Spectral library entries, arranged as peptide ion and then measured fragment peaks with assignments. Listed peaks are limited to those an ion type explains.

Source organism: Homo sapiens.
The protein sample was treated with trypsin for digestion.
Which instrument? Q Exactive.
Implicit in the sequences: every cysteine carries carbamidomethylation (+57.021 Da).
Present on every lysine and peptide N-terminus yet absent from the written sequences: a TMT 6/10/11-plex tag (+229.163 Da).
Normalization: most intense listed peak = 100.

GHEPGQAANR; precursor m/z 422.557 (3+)
- 110.0710 (40) "immonium H"
- 112.0864 (7) "immonium R-NH3"
- 115.0860 (8) "int(AA-CO)"
- 143.0807 (7) "int(AA)"
- 155.0809 (13) "int(PG)"
- 158.0918 (13) "y1-NH3"
- 175.1186 (40) "y1"
- 186.0869 (12) "int(GQ)"
- 212.6283 (22) "b2^2"
- 230.1696 (18) "intact tag"
- 257.1234 (12) "int(GQA)"
- 259.1960 (11) "a1"
- 272.1347 (14) "y2-NH3"
- 277.1502 (13) "b3^2"
- 283.1395 (16) "int(PGQ)"
- 287.1907 (63) "b1"
- 325.6752 (9) "b4^2"
- 360.1984 (16) "y3"
- 396.2542 (64) "a2"
- 414.2067 (5) "y4-NH3"
- 424.2494 (100) "b2"
- 431.2348 (37) "y4"
- 525.2972 (27) "a3"
- 542.2683 (10) "y5-NH3"
- 553.2928 (34) "b3"
- 559.2942 (16) "y5"
- 599.2886 (13) "y6-NH3"
- 616.3141 (52) "y6"
- 713.3683 (26) "y7"
Reliability: 99%